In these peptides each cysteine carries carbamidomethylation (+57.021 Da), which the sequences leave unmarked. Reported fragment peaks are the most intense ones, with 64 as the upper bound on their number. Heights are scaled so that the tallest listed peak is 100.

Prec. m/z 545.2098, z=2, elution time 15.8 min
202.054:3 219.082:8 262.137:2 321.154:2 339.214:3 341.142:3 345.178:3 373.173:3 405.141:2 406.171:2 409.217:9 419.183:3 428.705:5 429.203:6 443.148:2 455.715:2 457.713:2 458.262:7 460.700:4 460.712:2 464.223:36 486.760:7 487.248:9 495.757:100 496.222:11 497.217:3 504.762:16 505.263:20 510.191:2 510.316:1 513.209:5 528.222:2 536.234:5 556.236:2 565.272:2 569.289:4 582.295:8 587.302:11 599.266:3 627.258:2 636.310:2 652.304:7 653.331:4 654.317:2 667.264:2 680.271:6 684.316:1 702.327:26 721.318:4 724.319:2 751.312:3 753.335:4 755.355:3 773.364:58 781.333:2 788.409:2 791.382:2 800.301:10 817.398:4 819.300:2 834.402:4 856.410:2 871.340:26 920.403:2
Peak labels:
- 219.082: b2
- 341.142: b4-CH4SO
- 345.178: y3-H3PO4
- 405.141: b4
- 443.148: y3
- 458.262: y4-H3PO4
- 460.700: y8-H3PO4(2+)
- 496.222: precursor-H3PO4(2+)
- 513.209: precursor-CH4SO(2+)
- 556.236: y4
- 587.302: y5-H3PO4
- 667.264: y5-H2O
- 702.327: y6-H3PO4
- 773.364: y7-H3PO4
- 800.301: y6
- 871.340: y7
- 920.403: y8-H3PO4
Sequence: AM(ox)ADELS(ph)EK (99%)
Modifications: oxidation on M2 and phosphorylation on S7
Precursor mass error: -4.3 ppm
Share of listed intensity explained: 36%
Bonds covered: 5 of 8
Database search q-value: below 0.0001
Protein match: Caveolin-1 (CAV1, Q03135)
Position in protein: 31-39
Order taken from the database: A1-M2, S7-K9

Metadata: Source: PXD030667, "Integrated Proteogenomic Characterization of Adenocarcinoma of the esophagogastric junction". This one is from Homo sapiens. Digestion of the proteins employed trypsin. What were the spectra measured on? autoflex.